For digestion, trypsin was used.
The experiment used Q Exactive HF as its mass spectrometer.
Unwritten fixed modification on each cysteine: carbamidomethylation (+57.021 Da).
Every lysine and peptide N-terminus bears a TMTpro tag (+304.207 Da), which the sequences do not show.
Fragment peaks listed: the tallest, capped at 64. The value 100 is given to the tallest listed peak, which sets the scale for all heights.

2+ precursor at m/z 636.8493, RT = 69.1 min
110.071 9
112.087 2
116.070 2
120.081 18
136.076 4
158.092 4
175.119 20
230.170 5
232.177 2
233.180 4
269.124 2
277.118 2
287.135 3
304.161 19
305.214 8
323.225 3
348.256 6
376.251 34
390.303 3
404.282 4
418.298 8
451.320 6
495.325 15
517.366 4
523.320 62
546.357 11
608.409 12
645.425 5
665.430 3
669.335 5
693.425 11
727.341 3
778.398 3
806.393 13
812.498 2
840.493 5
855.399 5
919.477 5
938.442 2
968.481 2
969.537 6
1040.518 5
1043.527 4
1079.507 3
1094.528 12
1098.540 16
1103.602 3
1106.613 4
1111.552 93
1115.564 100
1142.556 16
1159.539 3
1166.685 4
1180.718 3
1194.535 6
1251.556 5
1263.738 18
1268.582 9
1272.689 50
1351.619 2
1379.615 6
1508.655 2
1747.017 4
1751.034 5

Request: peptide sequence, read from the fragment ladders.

For the precursor at m/z 636.8493 in charge state 2+, the neutral mass is 1271.684 Da.

From the C-terminus, the y series, with water plus one proton (19.018) as its origin:
y1 175.119: +156.101 = R
y2 304.161: +129.042 = E
y 727.341: +423.180 = a gap that this step does not resolve
y 855.399: +128.058 = Q
Intact peptide (MH+) less the final y ion: 417.29 = L/I with the terminal +304.21

b ions read from the N-terminal end; the starting point is a proton (1.007):
b1 418.298: +417.291 = L/I with the terminal +304.21
b2 546.357: +128.059 = Q
b3 693.425: +147.068 = F
b4 840.493: +147.068 = F
b5 969.537: +129.044 = E
Beyond the last b ion, up to the whole peptide (MH+, less water): 285.14 = a gap that may be E + R, or V + W (this step gives no order)

The matching peptide is LQFFEER; 1271.683 Da is its calculated mass. The mass differences alone cannot distinguish L from I.

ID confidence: almost certain
Matched peaks: y(1)+ +R (175.119) | y(2)+ +E (304.161) | y(5)+ +FFE (727.341) | y(6)+ +Q (855.399) | b(1)+ +L (418.298) | b(2)+ +Q (546.357) | b(3)+ +F (693.425) | b(4)+ +F (840.493) | b(5)+ +E (969.537) | y(1)-NH3+ (158.092) | y(2)-NH3+ (287.135) | a(1)+ (390.303) | a(3)+ (665.430) | a(4)+ (812.498) | prec+ (1272.689) | imm(R-NH3) (112.087) | imm(F) (120.081) | tag ion (305.214)